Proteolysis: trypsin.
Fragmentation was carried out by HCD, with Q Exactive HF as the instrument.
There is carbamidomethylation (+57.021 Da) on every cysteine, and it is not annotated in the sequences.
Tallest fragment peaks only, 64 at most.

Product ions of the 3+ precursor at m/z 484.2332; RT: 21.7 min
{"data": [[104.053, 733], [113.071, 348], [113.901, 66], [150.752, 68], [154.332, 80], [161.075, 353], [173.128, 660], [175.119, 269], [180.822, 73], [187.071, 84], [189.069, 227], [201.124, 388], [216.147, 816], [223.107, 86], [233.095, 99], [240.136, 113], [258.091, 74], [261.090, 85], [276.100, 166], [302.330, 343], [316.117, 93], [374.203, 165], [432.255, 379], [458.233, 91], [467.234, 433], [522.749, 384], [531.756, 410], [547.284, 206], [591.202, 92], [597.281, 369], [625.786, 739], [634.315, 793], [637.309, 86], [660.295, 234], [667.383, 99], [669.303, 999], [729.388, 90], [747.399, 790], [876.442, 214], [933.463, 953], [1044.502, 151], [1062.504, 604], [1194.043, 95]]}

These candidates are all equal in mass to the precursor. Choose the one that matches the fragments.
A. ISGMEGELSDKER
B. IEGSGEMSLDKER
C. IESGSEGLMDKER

A (ISGMEGELSDKER). Counting the matched b and y ions gives 15 for A, 6 for B and 5 for C.

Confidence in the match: 99%
Labelled peaks: 104.05 (Imm-M), 161.08 (int(GM-CO)), 173.13 (a2), 175.12 (y1), 187.07 (int(EG)), 189.07 (int(GM)), 201.12 (b2), 233.10 (int(ME-CO)), 240.14 (b3-H2O), 258.09 (int(SGM-H2O)), 261.09 (int(ME)), 276.10 (int(SGM)), 374.20 (y6++), 432.26 (y3), 458.23 (y8-H2O++), 467.23 (y8++), 522.75 (y9-H2O++), 531.76 (y9++), 547.28 (y4), 597.28 (y10++), 625.79 (y11++), 634.32 (y5), 660.30 (y12-H2O++), 669.30 (y12++), 729.39 (y6-H2O), 747.40 (y6), 876.44 (y7), 933.46 (y8), 1044.50 (y9-H2O), 1062.50 (y9)